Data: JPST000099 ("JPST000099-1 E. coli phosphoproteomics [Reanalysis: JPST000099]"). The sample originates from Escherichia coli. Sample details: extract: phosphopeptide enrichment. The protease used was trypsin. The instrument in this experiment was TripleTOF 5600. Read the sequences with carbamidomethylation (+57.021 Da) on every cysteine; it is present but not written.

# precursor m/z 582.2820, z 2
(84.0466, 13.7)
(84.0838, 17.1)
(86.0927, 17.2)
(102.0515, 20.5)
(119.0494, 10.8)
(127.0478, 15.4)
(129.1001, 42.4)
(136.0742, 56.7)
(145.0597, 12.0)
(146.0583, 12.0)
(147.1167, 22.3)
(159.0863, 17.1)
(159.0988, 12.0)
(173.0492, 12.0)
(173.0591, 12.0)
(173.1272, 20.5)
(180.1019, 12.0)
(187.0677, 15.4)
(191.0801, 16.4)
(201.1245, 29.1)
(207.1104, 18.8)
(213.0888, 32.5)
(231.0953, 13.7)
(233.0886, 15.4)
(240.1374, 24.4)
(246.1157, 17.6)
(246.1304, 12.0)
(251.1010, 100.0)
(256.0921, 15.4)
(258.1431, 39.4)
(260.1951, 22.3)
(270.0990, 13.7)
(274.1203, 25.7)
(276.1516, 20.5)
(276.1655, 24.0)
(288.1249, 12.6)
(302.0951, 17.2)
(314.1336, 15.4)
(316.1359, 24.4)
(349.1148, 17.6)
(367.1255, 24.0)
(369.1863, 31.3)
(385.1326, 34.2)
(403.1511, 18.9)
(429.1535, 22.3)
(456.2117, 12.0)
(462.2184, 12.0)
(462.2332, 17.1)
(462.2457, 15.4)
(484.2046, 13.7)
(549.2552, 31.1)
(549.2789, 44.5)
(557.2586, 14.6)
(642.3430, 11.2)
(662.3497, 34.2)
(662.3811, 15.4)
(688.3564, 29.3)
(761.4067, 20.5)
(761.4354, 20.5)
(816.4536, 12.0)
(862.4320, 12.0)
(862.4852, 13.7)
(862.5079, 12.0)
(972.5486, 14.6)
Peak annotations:
129.1001,y1-H2O
145.0597,a2
173.0591,b2
258.1431,y2-H2O
276.1516,y2
302.0951,b3
385.1326,b4-H2O
403.1511,b4
462.2332,y3
484.2046,b5-H2O
662.3497,y5
761.4067,y6
Peptide: DGETVISWEK (prob. 99%)
Mods: none; Mass error: -1.0 ppm; Intensity explained: 21%; Bond coverage: 6 of 9; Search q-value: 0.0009; Precursor neutral mass: 1162.549 Da; Order not fixed by the main ion series: D1-G2, I6-S7, E9-K10